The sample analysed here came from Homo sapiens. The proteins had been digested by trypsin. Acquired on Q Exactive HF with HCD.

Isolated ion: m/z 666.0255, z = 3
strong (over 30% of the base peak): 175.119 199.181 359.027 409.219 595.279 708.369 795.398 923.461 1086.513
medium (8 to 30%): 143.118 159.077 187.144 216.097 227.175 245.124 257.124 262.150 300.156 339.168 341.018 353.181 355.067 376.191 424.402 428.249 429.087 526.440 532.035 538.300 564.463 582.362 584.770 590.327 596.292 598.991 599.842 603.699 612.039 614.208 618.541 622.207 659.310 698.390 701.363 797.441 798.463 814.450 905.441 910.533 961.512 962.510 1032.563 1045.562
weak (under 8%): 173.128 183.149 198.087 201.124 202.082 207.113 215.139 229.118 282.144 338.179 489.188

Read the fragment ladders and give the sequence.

Given a precursor m/z of 666.0255 and a charge of 3+, the neutral mass equals 1995.055 Da.

y-ion series, C-terminus onward, starting at 19.018 (water plus a proton):
y1 175.119: +156.101 = R
y2 262.150: +87.031 = S
y3 409.219: +147.069 = F
y4 595.279: +186.060 = E(+57.02)
y5 708.369: +113.090 = L/I
y6 795.398: +87.029 = S
y7 923.461: +128.063 = Q
y8 1086.513: +163.052 = Y
Step from the final y ion to the whole peptide (MH+): 909.55 = an unassigned stretch

Take a proton (1.007) as the start and read the b series from the N-terminus:
b2 227.175: +226.168 = perhaps L/I + L/I
b 582.362: +355.187 = an unassigned stretch
b 797.441: +215.079 = possibly N + T, or Q + S (order not shown)
b 910.533: +113.092 = L/I

What the steps support is [gap 226.168][gap 355.187][gap 215.079]LYQSLE(cam)FSR; they leave the rest open. Any L could be I.

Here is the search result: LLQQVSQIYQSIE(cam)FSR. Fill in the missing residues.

226.168: LL, 226.168 by calculation
355.187: QQV, 355.186 by calculation
215.079: SQ, 215.091 by calculation
The whole peptide comes to 1995.043 Da, against 1995.055 measured.

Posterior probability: 90%
Peak annotations: 173.13: SI-CO internal, 175.12: y1, 198.09: SQ-H2O internal, 199.18: a2, 201.12: SI internal, 216.10: SQ internal, 227.18: b2, 245.12: y2-NH3, 257.12: QQ internal, 262.15: y2, 282.14: IE(cam)-H2O internal, 300.16: IE(cam) internal, 409.22: y3, 428.25: VSQI internal, 582.36: b5, 595.28: y4, 708.37: y5, 795.40: y6, 797.44: b7, 905.44: y7-H2O, 910.53: b8, 923.46: y7, 1086.51: y8